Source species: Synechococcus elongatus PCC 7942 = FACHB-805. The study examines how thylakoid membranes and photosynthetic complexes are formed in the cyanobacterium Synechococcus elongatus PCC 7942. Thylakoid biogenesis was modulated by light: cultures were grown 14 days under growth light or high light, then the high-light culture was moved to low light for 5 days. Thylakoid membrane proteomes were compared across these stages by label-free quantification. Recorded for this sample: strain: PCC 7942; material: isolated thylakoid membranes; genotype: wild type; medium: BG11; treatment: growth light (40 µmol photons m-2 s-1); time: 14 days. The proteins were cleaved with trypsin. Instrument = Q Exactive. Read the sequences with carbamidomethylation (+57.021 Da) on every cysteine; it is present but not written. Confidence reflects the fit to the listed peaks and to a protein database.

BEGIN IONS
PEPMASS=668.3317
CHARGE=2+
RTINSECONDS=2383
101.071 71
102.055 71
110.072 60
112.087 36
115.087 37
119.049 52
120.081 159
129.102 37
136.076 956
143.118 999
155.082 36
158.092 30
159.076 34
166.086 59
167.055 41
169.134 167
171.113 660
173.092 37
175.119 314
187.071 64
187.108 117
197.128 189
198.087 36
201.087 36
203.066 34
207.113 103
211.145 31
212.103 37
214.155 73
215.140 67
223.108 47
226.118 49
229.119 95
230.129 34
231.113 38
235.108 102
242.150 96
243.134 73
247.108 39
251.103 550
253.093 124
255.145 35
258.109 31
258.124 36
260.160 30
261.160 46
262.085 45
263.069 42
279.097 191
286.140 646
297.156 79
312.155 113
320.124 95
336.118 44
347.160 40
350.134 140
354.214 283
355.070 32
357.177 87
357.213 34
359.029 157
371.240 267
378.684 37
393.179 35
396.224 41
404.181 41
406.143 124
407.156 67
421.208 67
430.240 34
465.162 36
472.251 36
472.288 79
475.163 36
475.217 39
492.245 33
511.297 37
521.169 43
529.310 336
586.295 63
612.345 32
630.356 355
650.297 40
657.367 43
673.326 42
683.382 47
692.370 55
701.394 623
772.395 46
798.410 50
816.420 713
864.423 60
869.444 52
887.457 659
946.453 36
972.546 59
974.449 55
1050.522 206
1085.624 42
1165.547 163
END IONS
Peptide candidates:
- GLDYADATGTPVR 0.99
Mods: none; Calculated mass: 1334.6466 Da; Matched intensity: 73%; Backbone bonds with an ion: 10 of 12; Stretches of unproven order: G1-L2, P11-V12
Assignments:
175.119  y1+
371.240  y3+
472.288  y4+
529.310  y5+
630.356  y6+
701.394  y7+
816.420  y8+
887.457  y9+
1050.522  y10+
1165.547  y11+
171.113  b2+
286.140  b3+
158.092  y1-NH3+
354.214  y3-NH3+
511.297  y5-H2O+
612.345  y6-H2O+
683.382  y7-H2O+
798.410  y8-H2O+
869.444  y9-H2O+
143.118  a2+
155.082  AT-H2O internal
159.076  TG internal
169.134  PV-CO internal
173.092  AT internal
187.071  AD internal
197.128  PV internal
207.113  YA-CO internal
229.119  LD internal
235.108  YA internal
251.103  DY-CO internal
258.109  ADA internal
279.097  DY internal
350.134  DYA internal
357.177  TGTP internal
465.162  DYAD internal
112.087  imm. R-NH3
136.076  imm. Y